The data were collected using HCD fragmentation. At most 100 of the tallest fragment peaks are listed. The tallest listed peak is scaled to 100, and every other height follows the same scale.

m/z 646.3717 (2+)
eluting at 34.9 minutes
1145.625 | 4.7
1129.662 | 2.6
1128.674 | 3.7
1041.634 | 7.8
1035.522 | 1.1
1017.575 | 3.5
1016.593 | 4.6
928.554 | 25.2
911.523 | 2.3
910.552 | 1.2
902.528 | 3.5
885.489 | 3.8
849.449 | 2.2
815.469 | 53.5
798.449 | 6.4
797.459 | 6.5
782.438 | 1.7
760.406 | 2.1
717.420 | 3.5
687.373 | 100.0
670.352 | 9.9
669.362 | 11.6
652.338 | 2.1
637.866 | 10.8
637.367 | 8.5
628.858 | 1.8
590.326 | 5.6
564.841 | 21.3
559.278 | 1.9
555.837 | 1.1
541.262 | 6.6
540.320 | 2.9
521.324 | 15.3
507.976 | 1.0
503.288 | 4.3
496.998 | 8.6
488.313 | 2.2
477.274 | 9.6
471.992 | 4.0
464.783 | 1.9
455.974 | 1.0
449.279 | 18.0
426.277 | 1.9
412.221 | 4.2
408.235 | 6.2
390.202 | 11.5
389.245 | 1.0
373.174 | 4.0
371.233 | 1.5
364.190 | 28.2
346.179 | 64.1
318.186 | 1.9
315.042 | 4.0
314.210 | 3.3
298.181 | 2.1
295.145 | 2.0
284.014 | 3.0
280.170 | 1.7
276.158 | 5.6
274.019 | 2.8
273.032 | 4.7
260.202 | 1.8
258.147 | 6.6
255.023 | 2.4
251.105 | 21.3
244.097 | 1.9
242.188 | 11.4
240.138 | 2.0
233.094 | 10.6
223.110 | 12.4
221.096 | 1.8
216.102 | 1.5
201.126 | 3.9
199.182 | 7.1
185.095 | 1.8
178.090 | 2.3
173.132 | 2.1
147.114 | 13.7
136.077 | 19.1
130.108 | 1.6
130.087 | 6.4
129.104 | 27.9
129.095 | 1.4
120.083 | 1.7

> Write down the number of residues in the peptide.
Residue count: 11.

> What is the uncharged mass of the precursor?
Computed: 1290.729 Da. Method: (m/z − 1.00728) × 2.

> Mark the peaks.
mz,ion
147.11,y1 +K
276.16,y2 +E
390.20,y3 +N
503.29,y4 +I
687.37,y6 +PS
815.47,y7 +K
408.24,y7^2
928.55,y8 +I
464.78,y8^2
1041.63,y9 +L
521.32,y9^2
1128.67,y10 +S
564.84,y10^2
251.11,b2 +YS
364.19,b3 +L
477.27,b4 +I
1016.59,b9
1145.63,b10 +E
129.10,y1-H2O
130.09,y1-NH3
258.15,y2-H2O
373.17,y3-NH3
669.36,y6-H2O
670.35,y6-NH3
797.46,y7-H2O
798.45,y7-NH3
910.55,y8-H2O
911.52,y8-NH3
555.84,y10-H2O^2
233.09,b2-H2O
346.18,b3-H2O
223.11,a2
449.28,a4
637.37,precursor-H2O^2
185.10,internal PS
201.13,internal SL
216.10,internal NE-CO
242.19,internal IK
244.10,internal NE
280.17,internal PSI-H2O
298.18,internal PSI
314.21,internal SLI
412.22,internal PSIN
426.28,internal IKPS
541.26,internal PSINE
136.08,Y immonium
130.11,y1-H2O isotope
637.87,precursor-H2O^2 isotope

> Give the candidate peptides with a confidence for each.
YSLIKPSINEK
How sure: 0.99